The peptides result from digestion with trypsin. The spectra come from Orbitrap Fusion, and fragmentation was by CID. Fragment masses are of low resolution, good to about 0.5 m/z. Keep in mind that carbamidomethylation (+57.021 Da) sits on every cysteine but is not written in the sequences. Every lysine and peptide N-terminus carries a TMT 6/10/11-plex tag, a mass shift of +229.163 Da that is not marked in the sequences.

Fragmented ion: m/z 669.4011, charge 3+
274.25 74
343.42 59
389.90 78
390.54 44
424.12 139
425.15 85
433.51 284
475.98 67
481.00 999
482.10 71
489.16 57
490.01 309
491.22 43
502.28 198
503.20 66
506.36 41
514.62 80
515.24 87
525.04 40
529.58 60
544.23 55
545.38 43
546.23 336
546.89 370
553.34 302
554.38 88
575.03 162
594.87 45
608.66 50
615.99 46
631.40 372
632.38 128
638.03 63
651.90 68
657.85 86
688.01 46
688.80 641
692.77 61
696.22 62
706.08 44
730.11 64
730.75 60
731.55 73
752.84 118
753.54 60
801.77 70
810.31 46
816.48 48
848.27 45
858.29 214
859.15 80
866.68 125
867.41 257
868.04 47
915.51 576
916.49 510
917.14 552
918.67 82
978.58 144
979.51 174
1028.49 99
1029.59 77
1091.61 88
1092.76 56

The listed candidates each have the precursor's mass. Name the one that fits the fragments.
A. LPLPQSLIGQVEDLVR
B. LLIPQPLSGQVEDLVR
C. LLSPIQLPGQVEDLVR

Answer: A
For the b and y ions, the match counts are 12 for A, 8 for B and 10 for C.

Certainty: 99%
Explained peaks:
b11²⁺: 688.80
y8: 915.51
y5: 631.40
b8²⁺: 546.23
b7²⁺: 490.01
b3: 553.34
b14²⁺: 867.41
y7 or b14-H2O²⁺: 858.29
y4: 502.28
b9²⁺: 575.03
b7: 978.58
b12²⁺: 752.84
y9: 1028.49
b3 13C: 554.38
b8: 1091.61
y9²⁺: 515.24
y9 13C: 1029.59
y2: 274.25
y4 13C: 503.20
b8 13C: 1092.76